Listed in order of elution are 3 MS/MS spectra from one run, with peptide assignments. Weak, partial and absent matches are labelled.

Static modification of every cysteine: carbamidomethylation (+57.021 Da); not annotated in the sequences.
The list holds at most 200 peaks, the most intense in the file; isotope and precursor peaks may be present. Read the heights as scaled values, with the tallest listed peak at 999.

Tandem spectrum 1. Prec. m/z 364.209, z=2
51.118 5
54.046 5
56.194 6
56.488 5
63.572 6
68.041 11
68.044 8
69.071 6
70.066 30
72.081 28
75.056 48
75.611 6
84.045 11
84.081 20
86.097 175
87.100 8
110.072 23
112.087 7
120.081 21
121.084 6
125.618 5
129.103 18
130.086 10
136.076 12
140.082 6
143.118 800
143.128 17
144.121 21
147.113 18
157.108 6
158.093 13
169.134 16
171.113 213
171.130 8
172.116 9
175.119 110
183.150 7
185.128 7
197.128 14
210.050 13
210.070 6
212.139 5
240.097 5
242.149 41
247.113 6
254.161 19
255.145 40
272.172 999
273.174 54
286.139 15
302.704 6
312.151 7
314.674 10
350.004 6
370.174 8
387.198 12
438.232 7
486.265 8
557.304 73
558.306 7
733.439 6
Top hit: GIAVDPR
How sure: likely
Lower-ranked matches: none
Neutral mass: 726.403 Da
Interpreted peaks:
imm. P	70.066
imm. V	72.081
imm. L/I	86.097
imm. L/I 13C	87.100
imm. R-NH3	112.087
a2	143.118
a2 13C	144.121
y1-H2O	157.108
y1-NH3	158.093
b2	171.113
b2 13C	172.116
y1	175.119
internal IA	185.128
b3	242.149
y2-H2O	254.161
y2-NH3	255.145
y2	272.172
y2 13C	273.174
internal AVD	286.139
y3-NH3	370.174
y3	387.198
b5-H2O	438.232
y4	486.265
y5	557.304
y5 13C	558.306

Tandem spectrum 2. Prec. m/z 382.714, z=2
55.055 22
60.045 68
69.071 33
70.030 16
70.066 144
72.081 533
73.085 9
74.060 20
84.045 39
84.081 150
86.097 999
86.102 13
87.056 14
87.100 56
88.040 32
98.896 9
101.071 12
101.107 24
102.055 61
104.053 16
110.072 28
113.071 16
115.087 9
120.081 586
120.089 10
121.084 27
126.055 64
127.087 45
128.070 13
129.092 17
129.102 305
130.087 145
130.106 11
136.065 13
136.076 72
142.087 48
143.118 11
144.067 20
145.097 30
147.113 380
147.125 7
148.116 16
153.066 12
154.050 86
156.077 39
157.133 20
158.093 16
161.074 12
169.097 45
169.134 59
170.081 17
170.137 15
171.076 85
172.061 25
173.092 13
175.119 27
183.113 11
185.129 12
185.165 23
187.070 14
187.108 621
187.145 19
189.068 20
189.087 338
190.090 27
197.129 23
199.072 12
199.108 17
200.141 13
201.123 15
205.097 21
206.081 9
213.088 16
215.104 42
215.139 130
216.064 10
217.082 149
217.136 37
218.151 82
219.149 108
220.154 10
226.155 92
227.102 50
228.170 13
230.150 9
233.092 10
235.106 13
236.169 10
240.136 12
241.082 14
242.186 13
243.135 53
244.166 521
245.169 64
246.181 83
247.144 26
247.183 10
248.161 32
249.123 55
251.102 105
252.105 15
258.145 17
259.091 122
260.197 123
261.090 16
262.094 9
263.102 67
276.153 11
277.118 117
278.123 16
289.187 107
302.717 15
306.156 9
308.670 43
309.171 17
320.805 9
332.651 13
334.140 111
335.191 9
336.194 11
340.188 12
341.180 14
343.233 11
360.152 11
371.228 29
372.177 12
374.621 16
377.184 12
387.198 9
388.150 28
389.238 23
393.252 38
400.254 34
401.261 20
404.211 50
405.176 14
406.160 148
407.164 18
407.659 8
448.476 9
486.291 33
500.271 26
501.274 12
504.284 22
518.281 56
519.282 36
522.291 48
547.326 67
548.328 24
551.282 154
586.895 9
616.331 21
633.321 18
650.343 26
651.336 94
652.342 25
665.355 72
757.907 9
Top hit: unassigned
Neutral mass: 763.413 Da

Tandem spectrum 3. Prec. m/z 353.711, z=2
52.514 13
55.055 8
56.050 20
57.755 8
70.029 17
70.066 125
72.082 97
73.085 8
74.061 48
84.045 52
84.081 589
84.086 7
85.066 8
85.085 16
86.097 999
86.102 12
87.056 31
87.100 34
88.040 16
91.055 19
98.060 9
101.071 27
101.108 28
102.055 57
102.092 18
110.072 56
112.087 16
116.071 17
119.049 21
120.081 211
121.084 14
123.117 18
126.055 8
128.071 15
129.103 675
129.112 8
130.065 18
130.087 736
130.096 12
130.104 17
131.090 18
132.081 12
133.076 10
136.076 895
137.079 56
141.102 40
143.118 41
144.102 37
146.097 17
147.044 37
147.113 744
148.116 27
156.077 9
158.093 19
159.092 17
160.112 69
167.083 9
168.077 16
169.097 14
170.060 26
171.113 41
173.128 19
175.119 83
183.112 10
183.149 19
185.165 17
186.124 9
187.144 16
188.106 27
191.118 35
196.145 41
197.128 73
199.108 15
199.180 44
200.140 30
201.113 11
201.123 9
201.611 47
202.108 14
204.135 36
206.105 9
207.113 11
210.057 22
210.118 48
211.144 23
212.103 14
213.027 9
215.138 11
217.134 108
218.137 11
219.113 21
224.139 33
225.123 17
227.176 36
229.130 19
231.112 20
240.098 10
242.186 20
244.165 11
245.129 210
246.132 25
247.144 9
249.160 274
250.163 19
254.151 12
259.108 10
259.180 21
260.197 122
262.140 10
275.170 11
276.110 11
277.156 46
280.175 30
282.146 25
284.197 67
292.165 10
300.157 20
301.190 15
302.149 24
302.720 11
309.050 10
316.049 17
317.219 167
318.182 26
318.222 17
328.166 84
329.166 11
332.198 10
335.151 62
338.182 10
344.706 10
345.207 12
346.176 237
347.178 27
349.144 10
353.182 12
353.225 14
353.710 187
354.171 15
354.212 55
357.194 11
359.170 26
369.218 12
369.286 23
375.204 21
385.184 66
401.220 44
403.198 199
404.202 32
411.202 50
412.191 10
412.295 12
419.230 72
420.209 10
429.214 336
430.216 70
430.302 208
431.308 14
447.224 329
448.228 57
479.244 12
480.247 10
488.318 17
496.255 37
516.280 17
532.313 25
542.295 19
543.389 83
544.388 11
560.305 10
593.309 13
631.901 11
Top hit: none found
Neutral mass: 705.407 Da

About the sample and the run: The study covers Caenorhabditis elegans and Homo sapiens. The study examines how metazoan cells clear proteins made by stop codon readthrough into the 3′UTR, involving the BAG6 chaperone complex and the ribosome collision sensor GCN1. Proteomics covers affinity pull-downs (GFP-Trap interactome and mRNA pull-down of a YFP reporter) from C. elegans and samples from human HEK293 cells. Digestion: trypsin. Tandem mass spectra were obtained on Q Exactive HF by means of HCD fragmentation.